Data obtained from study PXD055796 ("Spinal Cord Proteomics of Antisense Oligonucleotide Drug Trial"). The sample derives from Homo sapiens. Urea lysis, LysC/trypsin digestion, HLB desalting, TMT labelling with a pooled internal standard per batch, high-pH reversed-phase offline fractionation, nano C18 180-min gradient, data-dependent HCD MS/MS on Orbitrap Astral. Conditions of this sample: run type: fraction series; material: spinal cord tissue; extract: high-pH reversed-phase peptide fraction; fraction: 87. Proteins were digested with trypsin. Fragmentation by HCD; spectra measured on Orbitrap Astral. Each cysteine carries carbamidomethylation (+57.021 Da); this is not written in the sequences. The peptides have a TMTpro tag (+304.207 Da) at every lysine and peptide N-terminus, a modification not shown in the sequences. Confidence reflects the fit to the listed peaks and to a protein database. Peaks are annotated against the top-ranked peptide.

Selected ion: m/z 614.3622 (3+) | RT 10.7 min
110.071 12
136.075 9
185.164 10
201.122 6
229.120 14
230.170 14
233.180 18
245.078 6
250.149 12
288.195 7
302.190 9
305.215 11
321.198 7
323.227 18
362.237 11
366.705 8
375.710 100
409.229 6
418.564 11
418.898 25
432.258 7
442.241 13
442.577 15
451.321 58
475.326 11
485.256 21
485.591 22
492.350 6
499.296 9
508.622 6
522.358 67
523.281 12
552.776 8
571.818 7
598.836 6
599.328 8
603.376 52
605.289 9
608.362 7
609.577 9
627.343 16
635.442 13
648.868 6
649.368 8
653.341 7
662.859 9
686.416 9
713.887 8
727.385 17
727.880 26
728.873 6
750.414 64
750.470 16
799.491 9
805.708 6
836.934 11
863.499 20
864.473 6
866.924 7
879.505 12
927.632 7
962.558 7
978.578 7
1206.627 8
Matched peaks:
  305.22 tag ion
  451.32 y1
  475.33 b2
  522.36 y2
  603.38 b3
  608.36 precursor-H2O+++
  635.44 y3
  686.42 b4-CH4SO
  750.41 b4
  750.47 y4
  863.50 b5
  879.51 y5
  962.56 b6
  978.58 y6
  1206.63 b8
Candidates:
1) LGQM[Oxidation]LVEDIAK (very strong)
Modifications: oxidation on M4
Calculated mass: 1840.0625 Da
Mass error: +1.2 ppm
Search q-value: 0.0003
Protein match: Glutathione hydrolase 5 proenzyme (GGT5, P36269)
Protein's organism: Homo sapiens